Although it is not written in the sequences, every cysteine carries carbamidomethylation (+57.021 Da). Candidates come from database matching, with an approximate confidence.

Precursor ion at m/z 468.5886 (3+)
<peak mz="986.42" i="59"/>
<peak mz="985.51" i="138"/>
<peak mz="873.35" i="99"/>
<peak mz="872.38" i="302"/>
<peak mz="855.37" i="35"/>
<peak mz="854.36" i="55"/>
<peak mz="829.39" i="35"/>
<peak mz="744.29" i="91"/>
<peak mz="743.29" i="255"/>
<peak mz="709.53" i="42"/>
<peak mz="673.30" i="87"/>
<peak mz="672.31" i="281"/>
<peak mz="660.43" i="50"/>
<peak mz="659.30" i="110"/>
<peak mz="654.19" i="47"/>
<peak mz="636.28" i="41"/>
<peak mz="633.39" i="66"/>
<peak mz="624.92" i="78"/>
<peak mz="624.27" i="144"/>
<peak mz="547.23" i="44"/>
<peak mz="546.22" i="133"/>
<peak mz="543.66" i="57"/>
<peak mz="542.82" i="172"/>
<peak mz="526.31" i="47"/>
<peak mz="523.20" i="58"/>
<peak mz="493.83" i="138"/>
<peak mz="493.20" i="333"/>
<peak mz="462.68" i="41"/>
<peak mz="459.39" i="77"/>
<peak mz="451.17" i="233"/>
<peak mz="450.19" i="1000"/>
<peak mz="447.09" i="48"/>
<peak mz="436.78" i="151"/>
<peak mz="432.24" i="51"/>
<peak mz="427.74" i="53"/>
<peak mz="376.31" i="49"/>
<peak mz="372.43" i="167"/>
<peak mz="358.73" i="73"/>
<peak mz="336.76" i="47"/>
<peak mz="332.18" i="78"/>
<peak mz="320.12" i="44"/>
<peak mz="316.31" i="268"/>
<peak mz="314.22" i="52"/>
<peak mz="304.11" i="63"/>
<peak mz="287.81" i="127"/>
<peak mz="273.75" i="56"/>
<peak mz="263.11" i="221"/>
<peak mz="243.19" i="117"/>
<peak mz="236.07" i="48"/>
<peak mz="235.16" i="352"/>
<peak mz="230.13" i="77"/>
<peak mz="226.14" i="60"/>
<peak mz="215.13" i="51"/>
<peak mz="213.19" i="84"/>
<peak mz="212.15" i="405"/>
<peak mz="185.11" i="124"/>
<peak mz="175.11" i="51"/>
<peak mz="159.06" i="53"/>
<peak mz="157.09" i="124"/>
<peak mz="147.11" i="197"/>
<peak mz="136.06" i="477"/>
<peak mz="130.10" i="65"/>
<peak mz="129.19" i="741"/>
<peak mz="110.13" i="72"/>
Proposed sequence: GVYVIEAPKDGQK - high
Mass error: -1.2 ppm; Share of listed intensity explained: 47%; Measured neutral mass: 1402.744 Da; Stretches of unproven order: G1-V2, G11-Q12
Matched peaks: 129.19 -> a2 or y1-H2O; 136.06 -> imm(Y); 147.11 -> y1; 157.09 -> b2; 314.22 -> y3-H2O; 320.12 -> b3; 332.18 -> y3; 336.76 -> y6^2; 372.43 -> y7^2; 427.74 -> y8-H2O^2; 436.78 -> y8^2; 447.09 -> y4; 493.20 -> y9^2; 542.82 -> y10^2; 624.27 -> y11^2; 672.31 -> y6; 673.30 -> y6 M+1; 743.29 -> y7; 744.29 -> y7 M+1; 829.39 -> b8; 854.36 -> y8-H2O; 872.38 -> y8; 873.35 -> y8 M+1; 985.51 -> y9; 986.42 -> y9 M+1

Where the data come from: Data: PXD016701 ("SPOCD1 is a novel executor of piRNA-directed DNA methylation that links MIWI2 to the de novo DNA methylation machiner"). The sample originates from Mus musculus. Sample conditions: material: foetal testis; time: embryonic day 16.5; genotype: Spocd1 HA-tagged (Spocd1HA/+); treatment: benzonase; extract: anti-HA immunoprecipitation. Cleaved with trypsin. The measurements used Orbitrap Fusion Lumos as the mass spectrometer and HCD for fragmentation. MS2 resolution: low (0.5 m/z tolerance).